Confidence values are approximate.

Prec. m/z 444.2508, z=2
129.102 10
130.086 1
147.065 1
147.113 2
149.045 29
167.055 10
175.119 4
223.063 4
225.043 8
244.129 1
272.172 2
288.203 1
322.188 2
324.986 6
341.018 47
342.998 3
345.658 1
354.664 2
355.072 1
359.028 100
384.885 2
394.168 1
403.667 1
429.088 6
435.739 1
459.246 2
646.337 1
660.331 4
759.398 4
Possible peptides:
* KVQDEIR - high, 90%
Modified residues: none
Monoisotopic mass: 886.4872 Da
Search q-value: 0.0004
Neutral mass: 886.487 Da
Order not fixed by the main ion series: Q3-E5
Interpreted peaks: {"y1": 175.119, "y2": 288.203, "y5": 660.331, "y6": 759.398, "prec-NH3(2+)": 435.739}

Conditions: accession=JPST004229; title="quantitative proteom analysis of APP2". This sample is of Arabidopsis thaliana origin. Proteins were subjected to digestion with trypsin. Precursors were fragmented using HCD; instrument: Orbitrap Exploris 480.